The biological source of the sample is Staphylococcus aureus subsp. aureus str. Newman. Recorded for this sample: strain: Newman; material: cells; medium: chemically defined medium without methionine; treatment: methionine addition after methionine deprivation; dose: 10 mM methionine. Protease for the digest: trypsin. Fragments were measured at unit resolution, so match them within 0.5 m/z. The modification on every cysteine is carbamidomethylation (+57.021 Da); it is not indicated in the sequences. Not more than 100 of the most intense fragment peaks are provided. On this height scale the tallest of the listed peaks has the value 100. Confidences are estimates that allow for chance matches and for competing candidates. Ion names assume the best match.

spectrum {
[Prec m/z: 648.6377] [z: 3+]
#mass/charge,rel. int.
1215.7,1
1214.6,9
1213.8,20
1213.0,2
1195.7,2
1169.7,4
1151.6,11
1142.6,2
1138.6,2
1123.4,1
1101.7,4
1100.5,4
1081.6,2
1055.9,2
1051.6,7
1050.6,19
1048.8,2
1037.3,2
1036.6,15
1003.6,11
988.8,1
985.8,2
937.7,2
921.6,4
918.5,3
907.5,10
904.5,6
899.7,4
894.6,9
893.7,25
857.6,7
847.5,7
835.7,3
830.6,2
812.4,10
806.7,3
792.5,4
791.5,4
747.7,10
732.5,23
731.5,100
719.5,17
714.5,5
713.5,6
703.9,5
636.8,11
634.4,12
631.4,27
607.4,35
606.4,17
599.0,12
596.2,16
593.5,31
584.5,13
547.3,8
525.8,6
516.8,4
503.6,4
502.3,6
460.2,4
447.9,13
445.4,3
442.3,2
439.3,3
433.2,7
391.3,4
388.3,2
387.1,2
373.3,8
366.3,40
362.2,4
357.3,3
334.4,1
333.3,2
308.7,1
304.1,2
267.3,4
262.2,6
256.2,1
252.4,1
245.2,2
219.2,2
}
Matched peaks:
- 366.3: y7++
- 442.3: y4-H2O
- 447.9: y8++
- 525.8: b9++
- 596.2: y15+++
- 607.4: b10++
- 634.4: y6
- 713.5: y7-H2O
- 731.5: y7
- 732.5: y7 isotope
- 747.7: y13++
- 812.4: y14++
- 835.7: b15++
- 893.7: y15++
- 899.7: b16++
- 904.5: b8-NH3
- 921.6: b8
- 1050.6: b9
- 1051.6: b9 isotope
- 1138.6: y10
- 1213.8: b10
- 1214.6: b10 isotope
ID: ASYENKIDEYPSSQGQK, near certain, 99%
Elemental formula: C83H126N22O32
Calculated monoisotopic mass: 1942.8908 Da
Error: +0.2 ppm
Matched intensity: 52%
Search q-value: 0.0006
Protein's organism: Staphylococcus aureus
Neutral mass: 1942.891 Da